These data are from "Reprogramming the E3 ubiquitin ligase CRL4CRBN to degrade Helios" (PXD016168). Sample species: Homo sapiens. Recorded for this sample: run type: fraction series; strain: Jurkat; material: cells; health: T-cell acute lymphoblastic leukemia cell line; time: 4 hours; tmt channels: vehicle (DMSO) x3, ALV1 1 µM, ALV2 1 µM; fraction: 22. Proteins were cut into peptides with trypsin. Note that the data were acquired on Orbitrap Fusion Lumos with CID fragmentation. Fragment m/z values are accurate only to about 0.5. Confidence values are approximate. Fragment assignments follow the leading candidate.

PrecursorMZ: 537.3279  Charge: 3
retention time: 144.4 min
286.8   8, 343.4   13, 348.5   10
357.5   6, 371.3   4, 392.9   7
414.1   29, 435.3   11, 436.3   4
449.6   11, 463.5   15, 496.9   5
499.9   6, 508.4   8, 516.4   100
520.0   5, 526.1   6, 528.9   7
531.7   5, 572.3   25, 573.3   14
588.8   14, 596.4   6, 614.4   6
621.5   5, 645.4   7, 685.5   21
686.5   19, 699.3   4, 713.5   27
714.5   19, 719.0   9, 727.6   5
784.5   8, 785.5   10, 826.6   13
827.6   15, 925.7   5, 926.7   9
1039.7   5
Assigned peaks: 435.3 [y3 +LM[+15.9949]R], 572.3 [y4 +H], 286.8 [y4++], 685.5 [y5 +I], 343.4 [y5++], 784.5 [y6 +V], 392.9 [y6++], 449.6 [y7++ +L], 614.4 [b4], 713.5 [b5 +V], 826.6 [b6 +L], 414.1 [b6++], 925.7 [b7 +V], 463.5 [b7++], 520.0 [b8++ +I], 588.8 [b9++ +H], 596.4 [b4-H2O], 436.3 [y3 isotope]
Best match: [+229.1629]-SLPSVLVIHLM[+15.9949]R, very high, 99%
Mods: a TMT 6/10/11-plex tag on the N-terminus and oxidation on M11
Mass error: +1.9 ppm
Intensity explained: 45%
Bond coverage: 6 of 11
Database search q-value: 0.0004
Protein: Ubiquitin carboxyl-terminal hydrolase 24 (USP24, Q9UPU5)
Residues: 1876-1887
Taxon: Homo sapiens
Order not fixed by the main ion series: S1-S4, L10-R12